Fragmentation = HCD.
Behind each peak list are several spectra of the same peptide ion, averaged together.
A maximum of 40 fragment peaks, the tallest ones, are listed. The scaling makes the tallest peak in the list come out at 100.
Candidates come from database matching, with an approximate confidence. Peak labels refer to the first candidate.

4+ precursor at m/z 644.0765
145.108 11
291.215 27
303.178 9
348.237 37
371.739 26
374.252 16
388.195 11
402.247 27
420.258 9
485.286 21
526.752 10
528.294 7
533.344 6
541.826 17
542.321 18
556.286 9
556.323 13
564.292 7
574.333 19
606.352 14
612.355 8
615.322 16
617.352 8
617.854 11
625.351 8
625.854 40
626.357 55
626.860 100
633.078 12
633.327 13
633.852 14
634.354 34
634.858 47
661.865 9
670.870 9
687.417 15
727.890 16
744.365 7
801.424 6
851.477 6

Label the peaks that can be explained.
[(402.25, "y2-H2O"), (291.22, "y1"), (542.32, "y6^2+i"), (541.83, "y6^2"), (615.32, "b4"), (727.89, "y9^2"), (606.35, "y7^2"), (388.20, "b2"), (145.11, "whole tag"), (670.87, "y8^2"), (420.26, "y2"), (661.87, "y8-H2O^2"), (744.37, "b5"), (533.34, "y3"), (801.42, "y10^2")]

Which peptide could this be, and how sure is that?
[iTRAQ4plex]-NEINENNFNEEYNK[iTRAQ4plex]LEK[iTRAQ4plex] (secure)

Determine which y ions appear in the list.
y1, y2, y3, y6, y7, y8, y9 and y10.

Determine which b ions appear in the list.
b2, b4 and b5.